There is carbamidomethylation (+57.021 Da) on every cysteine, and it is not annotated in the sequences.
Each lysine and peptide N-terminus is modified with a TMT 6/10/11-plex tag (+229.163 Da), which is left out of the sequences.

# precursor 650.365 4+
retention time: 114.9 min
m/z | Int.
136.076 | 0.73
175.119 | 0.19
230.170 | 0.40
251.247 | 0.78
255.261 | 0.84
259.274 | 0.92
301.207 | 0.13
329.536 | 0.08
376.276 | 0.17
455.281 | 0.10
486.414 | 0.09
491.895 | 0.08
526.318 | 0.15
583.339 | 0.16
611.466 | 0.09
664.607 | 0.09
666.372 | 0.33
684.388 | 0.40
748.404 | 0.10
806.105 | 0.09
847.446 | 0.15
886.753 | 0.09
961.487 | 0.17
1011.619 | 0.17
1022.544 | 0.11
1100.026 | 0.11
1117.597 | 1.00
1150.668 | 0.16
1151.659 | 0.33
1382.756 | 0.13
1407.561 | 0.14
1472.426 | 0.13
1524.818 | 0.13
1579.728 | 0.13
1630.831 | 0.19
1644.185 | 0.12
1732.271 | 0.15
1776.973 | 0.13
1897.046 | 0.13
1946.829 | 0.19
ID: APGAGTYNVTEPSIYKDK (confidence 0.99)
Theoretical neutral mass: 2597.4310 Da
Share of listed intensity explained: 33%
Bonds covered: 9 of 17
Annotated peaks:
136.076 → imm Y
230.170 → intact tag
301.207 → b1
376.276 → y1
455.281 → b3
526.318 → b4
583.339 → b5
666.372 → b6-H2O
684.388 → b6
847.446 → b7
961.487 → b8
1011.619 → y4
1897.046 → y12-H2O

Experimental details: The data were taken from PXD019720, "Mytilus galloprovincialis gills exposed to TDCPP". Taxon: Mytilus galloprovincialis. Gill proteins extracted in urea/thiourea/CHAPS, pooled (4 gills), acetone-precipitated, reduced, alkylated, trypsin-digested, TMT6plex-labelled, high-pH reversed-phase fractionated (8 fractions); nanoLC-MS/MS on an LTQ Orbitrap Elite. The peptides result from digestion with trypsin. Instrument | LTQ Orbitrap Elite.